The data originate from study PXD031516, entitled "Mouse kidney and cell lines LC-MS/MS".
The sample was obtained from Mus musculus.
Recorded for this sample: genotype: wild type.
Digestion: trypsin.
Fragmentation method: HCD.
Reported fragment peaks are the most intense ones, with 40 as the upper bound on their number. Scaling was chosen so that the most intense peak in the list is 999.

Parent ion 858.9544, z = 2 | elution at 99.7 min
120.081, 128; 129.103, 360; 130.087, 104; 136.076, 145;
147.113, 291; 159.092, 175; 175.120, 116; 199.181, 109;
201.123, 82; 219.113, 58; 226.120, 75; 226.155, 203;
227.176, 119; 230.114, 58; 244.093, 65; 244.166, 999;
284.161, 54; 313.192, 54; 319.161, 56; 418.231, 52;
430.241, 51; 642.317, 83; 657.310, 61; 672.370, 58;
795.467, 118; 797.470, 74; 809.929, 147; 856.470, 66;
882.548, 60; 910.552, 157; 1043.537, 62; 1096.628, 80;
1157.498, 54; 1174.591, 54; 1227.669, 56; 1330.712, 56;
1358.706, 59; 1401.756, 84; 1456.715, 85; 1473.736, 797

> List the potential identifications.
RINTLQAIWMMDPK (0.99)

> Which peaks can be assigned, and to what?
129.10 [y1-H2O]; 130.09 [y1-NH3]; 147.11 [y1]; 159.09 [imm W]; 226.16 [y2-H2O]; 244.17 [y2]; 797.47 [b7]; 882.55 [a8]; 910.55 [b8]; 1096.63 [b9]; 1227.67 [b10]; 1330.71 [a11]; 1358.71 [b11]; 1456.72 [b12-NH3]; 1473.74 [b12]

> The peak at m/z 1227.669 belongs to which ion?
mz=1227.669; ion=b10; description=the first 10 residues (RINTLQAIWM), charge 1+